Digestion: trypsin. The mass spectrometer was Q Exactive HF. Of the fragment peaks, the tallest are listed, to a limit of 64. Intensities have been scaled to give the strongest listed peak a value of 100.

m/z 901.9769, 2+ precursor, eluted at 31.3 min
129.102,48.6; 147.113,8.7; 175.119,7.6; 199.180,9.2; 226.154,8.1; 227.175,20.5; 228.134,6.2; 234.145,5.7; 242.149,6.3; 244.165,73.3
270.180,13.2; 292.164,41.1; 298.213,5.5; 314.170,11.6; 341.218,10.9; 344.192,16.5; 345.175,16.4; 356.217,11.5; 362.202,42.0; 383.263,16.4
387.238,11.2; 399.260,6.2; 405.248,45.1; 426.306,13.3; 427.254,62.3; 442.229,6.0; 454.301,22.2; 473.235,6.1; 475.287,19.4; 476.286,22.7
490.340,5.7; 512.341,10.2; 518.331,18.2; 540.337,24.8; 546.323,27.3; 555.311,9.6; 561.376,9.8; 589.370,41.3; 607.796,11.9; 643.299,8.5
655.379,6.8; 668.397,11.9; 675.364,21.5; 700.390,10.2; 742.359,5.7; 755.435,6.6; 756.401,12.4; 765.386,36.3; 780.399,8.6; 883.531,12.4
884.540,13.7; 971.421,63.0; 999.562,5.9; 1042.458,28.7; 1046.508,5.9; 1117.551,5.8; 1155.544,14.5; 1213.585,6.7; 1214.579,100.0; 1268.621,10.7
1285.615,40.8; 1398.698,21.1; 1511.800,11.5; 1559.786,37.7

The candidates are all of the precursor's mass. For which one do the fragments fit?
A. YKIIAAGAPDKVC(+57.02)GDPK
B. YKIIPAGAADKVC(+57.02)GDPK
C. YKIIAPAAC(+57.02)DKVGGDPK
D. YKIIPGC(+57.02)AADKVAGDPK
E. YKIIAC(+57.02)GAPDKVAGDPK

C
The counts of b and y ions that match are 14 for A, 12 for B, 17 for C, 11 for D and 14 for E.

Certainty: 99%
Fragment ions:
- y1-H2O, 129.102
- y1, 147.113
- int II-CO, 199.180
- y2-H2O, 226.154
- int II, 227.175
- y2, 244.165
- b2, 292.164
- int IIA, 298.213
- b3-H2O, 387.238
- b3, 405.248
- int KIIA, 426.306
- y5, 473.235
- a4, 490.340
- b4, 518.331
- a5, 561.376
- b5, 589.370
- y12^2+, 607.796
- y7, 700.390
- y15^2+, 756.401
- b15^2+, 780.399
- y10, 1046.508
- y12, 1214.579
- y13, 1285.615
- y14, 1398.698
- y15, 1511.800
- b15, 1559.786